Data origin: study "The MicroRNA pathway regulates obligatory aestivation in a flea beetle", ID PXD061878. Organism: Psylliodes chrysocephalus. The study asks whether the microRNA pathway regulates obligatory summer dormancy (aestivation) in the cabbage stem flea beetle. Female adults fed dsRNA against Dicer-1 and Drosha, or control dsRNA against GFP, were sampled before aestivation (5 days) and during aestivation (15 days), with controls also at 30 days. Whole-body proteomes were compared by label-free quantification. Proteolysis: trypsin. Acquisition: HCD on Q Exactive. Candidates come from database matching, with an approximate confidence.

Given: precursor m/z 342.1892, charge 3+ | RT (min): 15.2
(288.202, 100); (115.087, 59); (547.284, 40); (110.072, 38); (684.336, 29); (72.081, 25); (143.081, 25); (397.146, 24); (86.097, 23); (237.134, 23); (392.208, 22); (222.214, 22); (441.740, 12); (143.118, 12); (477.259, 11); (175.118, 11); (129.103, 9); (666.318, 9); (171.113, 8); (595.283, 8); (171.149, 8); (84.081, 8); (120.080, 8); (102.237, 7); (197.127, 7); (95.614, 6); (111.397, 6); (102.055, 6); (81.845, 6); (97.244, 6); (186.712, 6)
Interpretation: AAVVHGSDLR
Probability: 0.99
Other possibilities: none
Mods: none; Elemental formula: C43H73N15O14; Protein: Sodium/potassium-transporting ATPase subunit alpha (PSYICH_LOCUS10938, A0A9P0GD64); Taxon: Psylliodes chrysocephalus
Explained peaks: {"175.118": "y1", "288.202": "y2", "547.284": "y5", "684.336": "y6", "392.208": "y7++", "441.740": "y8++", "477.259": "y9++", "143.081": "b2", "115.087": "a2", "143.118": "internal AV-CO", "171.113": "internal AV", "237.134": "internal VH", "397.146": "internal HGSD", "72.081": "imm V", "86.097": "imm L/I", "110.072": "imm H"}